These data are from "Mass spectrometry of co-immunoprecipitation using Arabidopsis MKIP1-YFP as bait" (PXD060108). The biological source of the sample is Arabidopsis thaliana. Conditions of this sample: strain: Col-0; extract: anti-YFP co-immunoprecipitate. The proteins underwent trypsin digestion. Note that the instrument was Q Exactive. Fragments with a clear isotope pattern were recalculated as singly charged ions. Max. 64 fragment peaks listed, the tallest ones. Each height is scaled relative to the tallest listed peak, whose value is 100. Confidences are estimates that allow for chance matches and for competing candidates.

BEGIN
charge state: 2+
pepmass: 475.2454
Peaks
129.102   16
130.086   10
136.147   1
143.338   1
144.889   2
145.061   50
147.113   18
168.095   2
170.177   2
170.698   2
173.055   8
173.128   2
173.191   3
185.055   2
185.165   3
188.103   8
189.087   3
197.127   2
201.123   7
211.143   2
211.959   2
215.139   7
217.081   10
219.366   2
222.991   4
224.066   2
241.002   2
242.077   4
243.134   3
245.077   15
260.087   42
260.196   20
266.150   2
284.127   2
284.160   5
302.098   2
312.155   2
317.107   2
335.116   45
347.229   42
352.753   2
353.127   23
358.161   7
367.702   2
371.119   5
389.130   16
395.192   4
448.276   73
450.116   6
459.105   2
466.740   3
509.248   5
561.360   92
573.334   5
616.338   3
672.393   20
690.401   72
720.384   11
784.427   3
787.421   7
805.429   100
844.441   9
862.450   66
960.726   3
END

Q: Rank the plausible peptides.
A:
1. SGDELTSLK	0.99

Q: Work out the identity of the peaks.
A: 147.113 (y1); 260.196 (y2); 347.229 (y3); 448.276 (y4); 561.360 (y5); 690.401 (y6); 805.429 (y7); 862.450 (y8); 145.061 (b2); 260.087 (b3); 389.130 (b4); 129.102 (y1-H2O); 130.086 (y1-NH3); 672.393 (y6-H2O); 787.421 (y7-H2O); 844.441 (y8-H2O); 242.077 (b3-H2O); 371.119 (b4-H2O); 173.055 (int GD); 173.128 (int SL-CO); 189.087 (int TS); 197.127 (int LT-H2O); 201.123 (int SL); 215.139 (int LT); 217.081 (int DE-CO); 243.134 (int EL); 245.077 (int DE); 302.098 (int GDE); 358.161 (int DEL)

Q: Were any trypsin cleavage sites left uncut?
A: No site was missed.